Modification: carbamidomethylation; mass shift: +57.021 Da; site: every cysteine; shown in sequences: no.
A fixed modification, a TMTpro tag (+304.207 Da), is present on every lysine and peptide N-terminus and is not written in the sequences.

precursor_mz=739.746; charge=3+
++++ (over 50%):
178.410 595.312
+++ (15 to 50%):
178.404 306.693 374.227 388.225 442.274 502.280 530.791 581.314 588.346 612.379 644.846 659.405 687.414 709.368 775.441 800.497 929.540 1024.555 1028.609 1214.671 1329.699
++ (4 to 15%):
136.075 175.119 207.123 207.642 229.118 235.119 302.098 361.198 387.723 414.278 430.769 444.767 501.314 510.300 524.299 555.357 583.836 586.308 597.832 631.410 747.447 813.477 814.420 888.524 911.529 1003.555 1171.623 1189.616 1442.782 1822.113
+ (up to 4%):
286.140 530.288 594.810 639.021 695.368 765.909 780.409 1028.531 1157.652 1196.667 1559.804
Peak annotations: Imm-Y at 136.075 | y1 at 175.119 | int. LD at 229.118 | int. LDG at 286.140 | int. DGE at 302.098 | b3^2 at 306.693 | b4^2 at 388.225 | a1 at 414.278 | b1 at 442.274 | b5^2 at 444.767 | y5 at 501.314 | b6^2 at 502.280 | b7^2 at 530.791 | b2 at 555.357 | b8-H2O^2 at 586.308 | y6 at 588.346 | b8^2 at 595.312 | b3 at 612.379 | b9^2 at 644.846 | y7 at 687.414 | b10^2 at 709.368 | a4 at 747.447 | b11^2 at 765.909 | b4 at 775.441 | y8 at 800.497 | b5 at 888.524 | y9-H2O at 911.529 | y9 at 929.540 | b6 at 1003.555 | y10 at 1028.609 | y11 at 1157.652 | b8 at 1189.616 | y12-H2O at 1196.667 | y12 at 1214.671 | y13 at 1329.699 | y14 at 1442.782
Best match: HLGYLDGEVELVSGVVAR - 0.99
Monoisotopic mass: 2216.2126 Da
Intensity explained: 63%
Bond coverage: 14 of 17
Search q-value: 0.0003
Protein: Synaptic vesicle membrane protein VAT-1 homolog (VAT1, Q99536)
Location: 327-344
Protein's organism: Homo sapiens
Measured neutral mass: 2216.216 Da
Residues the ladder does not order: G14-A17

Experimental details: The sample derives from Homo sapiens. Protein digestion was performed with trypsin. These are HCD spectra acquired on Orbitrap Fusion Lumos.